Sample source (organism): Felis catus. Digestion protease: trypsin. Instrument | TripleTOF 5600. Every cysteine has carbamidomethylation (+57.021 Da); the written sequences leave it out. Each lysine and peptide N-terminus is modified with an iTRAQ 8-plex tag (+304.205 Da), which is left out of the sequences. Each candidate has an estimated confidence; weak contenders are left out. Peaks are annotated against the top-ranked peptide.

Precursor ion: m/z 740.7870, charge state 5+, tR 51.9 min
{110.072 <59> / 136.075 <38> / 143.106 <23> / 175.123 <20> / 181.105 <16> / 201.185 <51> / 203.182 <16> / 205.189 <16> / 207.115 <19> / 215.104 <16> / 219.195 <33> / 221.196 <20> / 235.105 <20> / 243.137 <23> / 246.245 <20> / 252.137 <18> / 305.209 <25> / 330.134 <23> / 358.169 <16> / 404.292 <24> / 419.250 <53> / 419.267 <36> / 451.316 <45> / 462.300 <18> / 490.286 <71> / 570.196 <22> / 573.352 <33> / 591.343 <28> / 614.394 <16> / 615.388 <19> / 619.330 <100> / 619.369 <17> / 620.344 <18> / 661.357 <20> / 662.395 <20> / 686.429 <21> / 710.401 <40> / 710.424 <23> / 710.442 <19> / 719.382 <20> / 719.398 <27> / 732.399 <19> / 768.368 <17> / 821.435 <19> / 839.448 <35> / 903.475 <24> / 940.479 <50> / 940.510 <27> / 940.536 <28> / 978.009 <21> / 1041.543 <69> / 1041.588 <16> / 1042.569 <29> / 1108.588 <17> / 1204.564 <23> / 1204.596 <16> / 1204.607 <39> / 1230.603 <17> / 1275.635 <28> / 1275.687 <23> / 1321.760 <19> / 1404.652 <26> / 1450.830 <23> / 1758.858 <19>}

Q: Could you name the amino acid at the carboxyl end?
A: Arginine, symbol R.

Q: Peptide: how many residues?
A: The peptide is 26 residues long.

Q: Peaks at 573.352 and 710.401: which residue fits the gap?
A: The step is 137.049; histidine (H) has residue mass 137.059 and matches it.

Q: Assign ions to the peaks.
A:
y4+: 573.352
y5+: 710.401
y6+: 839.448
y7+: 940.510
y8+: 1041.543
y9+: 1204.607
y10+: 1275.635
y11+: 1404.652
b1+: 419.250
b2+: 490.286
b3+: 619.330
b4+: 732.399
b6+: 903.475
b8+: 1450.830
b12++: 978.009
y6-H2O+: 821.435
a2+: 462.300
a3+: 591.343
internal-AY: 235.105
H immonium: 110.072
Y immonium: 136.075
tag ion: 305.209

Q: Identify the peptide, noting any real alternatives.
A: NAEIGNKDFELDVLEEAYTTEHWLVR [0.99]

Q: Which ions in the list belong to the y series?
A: y4, y5, y6, y7, y8, y9, y10 and y11.

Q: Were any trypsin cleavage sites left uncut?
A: 1; cleavage was missed after K7.

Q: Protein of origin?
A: Dolichyl-diphosphooligosaccharide--protein glycosyltransferase subunit STT3A (STT3A, A0ABI7XW83), residues 665 to 690.

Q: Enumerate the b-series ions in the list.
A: b1, b2, b3, b4, b6, b8 and b12.